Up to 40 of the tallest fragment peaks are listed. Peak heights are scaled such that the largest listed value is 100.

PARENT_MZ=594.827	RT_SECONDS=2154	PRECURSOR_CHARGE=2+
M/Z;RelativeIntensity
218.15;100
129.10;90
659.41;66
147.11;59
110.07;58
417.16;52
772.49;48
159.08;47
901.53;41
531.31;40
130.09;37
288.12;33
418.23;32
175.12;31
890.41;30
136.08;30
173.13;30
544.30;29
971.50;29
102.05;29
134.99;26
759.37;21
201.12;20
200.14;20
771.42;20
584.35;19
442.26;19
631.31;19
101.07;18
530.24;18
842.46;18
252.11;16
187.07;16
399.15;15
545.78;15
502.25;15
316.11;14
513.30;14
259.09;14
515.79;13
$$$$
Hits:
- TGEEIKIAEAK | 0.99
Modified residues: none | Chemical formula: C51H89N13O19 | Calculated mass: 1187.6398 Da | Matched intensity: 74% | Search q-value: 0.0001 | Source protein: DNA-binding protein HU-beta (hupB, Q9KQS9) | Taxon: Vibrio cholerae | Observed mass: 1187.639 Da | Order not shown by the fragments: none
Peak annotations: 147.11 (y1) | 218.15 (y2) | 418.23 (y4) | 531.31 (y5) | 659.41 (y6) | 772.49 (y7) | 901.53 (y8) | 515.79 (y9^2+) | 544.30 (y10^2+) | 159.08 (b2) | 288.12 (b3) | 417.16 (b4) | 530.24 (b5) | 771.42 (b7) | 842.46 (b8) | 971.50 (b9) | 129.10 (y1-H2O) | 130.09 (y1-NH3) | 200.14 (y2-H2O) | 201.12 (y2-NH3) | 513.30 (y5-H2O) | 442.26 (y8-H2O^2+) | 399.15 (b4-H2O) | 187.07 (internal-GE) | 259.09 (internal-EE) | 316.11 (internal-GEE) | 102.05 (immonium E)

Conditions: The analysed material came from Vibrio cholerae O1 biovar El Tor str. N16961. Sample details: material: cell lysate immunoprecipitate; genotype: wild type with SPA-tagged vcdP over-expression plasmid; treatment: anti-FLAG pull-down; medium: LB; time: mid-log phase. Proteins were digested with trypsin. Instrument: Q Exactive Plus; fragmentation: HCD.